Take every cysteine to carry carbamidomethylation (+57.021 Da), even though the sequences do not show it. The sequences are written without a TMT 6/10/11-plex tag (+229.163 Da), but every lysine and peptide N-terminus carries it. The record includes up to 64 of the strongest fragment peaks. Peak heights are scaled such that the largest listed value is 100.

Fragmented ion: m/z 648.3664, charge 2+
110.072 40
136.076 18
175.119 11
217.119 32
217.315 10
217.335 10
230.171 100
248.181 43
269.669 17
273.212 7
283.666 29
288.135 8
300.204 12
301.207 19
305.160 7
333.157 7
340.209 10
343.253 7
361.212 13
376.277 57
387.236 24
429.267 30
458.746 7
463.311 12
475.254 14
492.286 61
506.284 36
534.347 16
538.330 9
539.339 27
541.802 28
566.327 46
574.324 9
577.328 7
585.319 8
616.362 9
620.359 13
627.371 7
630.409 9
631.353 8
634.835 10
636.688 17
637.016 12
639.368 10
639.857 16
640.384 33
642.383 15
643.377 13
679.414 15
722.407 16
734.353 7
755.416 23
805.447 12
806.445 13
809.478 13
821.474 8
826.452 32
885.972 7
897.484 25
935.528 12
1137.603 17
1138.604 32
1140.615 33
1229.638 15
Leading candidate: MNVCVSK
Probability correct: 90%
Modifications: only the fixed ones; Theoretical neutral mass: 1294.7143 Da; Intensity explained: 22%; Cleavages seen: 6 of 6; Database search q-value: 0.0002; Species: Rattus norvegicus
Fragment matches:
110.072 40 unassigned
136.076 18 unassigned
175.119 11 unassigned
217.119 32 unassigned
217.315 10 unassigned
217.335 10 unassigned
230.171 100 tag ion
248.181 43 unassigned
269.669 17 unassigned
273.212 7 unassigned
283.666 29 unassigned
288.135 8 unassigned
300.204 12 unassigned
301.207 19 unassigned
305.160 7 unassigned
333.157 7 unassigned
340.209 10 unassigned
343.253 7 unassigned
361.212 13 b1
376.277 57 y1
387.236 24 unassigned
429.267 30 unassigned
458.746 7 unassigned
463.311 12 y2
475.254 14 b2
492.286 61 unassigned
506.284 36 unassigned
534.347 16 unassigned
538.330 9 unassigned
539.339 27 unassigned
541.802 28 unassigned
566.327 46 unassigned
574.324 9 b3
577.328 7 unassigned
585.319 8 unassigned
616.362 9 unassigned
620.359 13 unassigned
627.371 7 unassigned
630.409 9 unassigned
631.353 8 unassigned
634.835 10 unassigned
636.688 17 unassigned
637.016 12 unassigned
639.368 10 precursor-18(2+)
639.857 16 precursor-17(2+)
640.384 33 unassigned
642.383 15 unassigned
643.377 13 unassigned
679.414 15 unassigned
722.407 16 y4
734.353 7 b4
755.416 23 unassigned
805.447 12 unassigned
806.445 13 unassigned
809.478 13 unassigned
821.474 8 y5
826.452 32 unassigned
885.972 7 unassigned
897.484 25 unassigned
935.528 12 y6
1137.603 17 unassigned
1138.604 32 unassigned
1140.615 33 unassigned
1229.638 15 unassigned

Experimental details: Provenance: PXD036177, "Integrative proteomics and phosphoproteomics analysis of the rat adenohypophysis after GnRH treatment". The sample was obtained from Rattus norvegicus. Recorded for this sample: material: adenohypophysis; multiplexed conditions: negative control and GnRH (gonadorelin) treated. The protease here was trypsin. Precursors were fragmented using HCD; instrument: Q Exactive HF.